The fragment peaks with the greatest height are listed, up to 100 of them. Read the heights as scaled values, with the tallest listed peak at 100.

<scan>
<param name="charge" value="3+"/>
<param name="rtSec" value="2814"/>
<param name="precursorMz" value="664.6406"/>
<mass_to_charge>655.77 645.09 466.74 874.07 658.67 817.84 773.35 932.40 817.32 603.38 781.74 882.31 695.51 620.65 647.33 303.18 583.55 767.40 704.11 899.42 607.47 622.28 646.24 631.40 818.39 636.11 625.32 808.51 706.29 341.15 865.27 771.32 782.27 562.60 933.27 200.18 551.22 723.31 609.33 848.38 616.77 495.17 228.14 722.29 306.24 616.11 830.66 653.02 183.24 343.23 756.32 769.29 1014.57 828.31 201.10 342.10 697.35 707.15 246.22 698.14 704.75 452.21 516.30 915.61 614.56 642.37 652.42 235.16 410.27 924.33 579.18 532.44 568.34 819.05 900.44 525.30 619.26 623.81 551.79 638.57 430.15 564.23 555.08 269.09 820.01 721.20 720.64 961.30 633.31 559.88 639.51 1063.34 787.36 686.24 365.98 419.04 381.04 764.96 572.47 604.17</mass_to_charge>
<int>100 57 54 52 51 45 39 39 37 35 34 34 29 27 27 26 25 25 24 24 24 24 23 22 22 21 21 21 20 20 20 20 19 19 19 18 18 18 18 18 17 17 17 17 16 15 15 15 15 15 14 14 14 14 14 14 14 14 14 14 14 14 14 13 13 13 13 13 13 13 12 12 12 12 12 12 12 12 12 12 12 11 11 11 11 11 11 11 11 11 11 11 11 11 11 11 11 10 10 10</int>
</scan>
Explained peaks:
m/z 246.22: y2
m/z 466.74: b8(2+)
m/z 516.30: b9(2+)
m/z 817.32: y15(2+)
m/z 848.38: y8
m/z 874.07: b16(2+)
m/z 932.40: b8
m/z 933.27: b8 isotope
Possible sequences: {"EDDKNQDSVIN(+0.98)GTEAEVK": "45%"}
Measured neutral mass: 1990.900 Da

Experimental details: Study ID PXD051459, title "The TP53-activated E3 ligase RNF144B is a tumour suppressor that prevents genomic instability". The sample was sourced from Mus musculus. The study asks which proteins the TP53 target E3 ubiquitin ligase RNF144B controls during suppression of transformation. Oncogene-expressing (E1A and HRas G12V) mouse embryonic fibroblasts carrying a control shRNA against Renilla luciferase or an shRNA against Rnf144b were compared by label-free steady-state proteomics in three biological replicates each. Experimental condition: material: oncogene-expressing (E1A, HRas G12V) mouse embryonic fibroblasts; genotype: control shRNA (Renilla); medium: DMEM with 10% FBS. Peptides were generated by digestion with trypsin. Instrument = Orbitrap Eclipse; fragmentation = HCD. Fragment masses are of low resolution, good to about 0.5 m/z.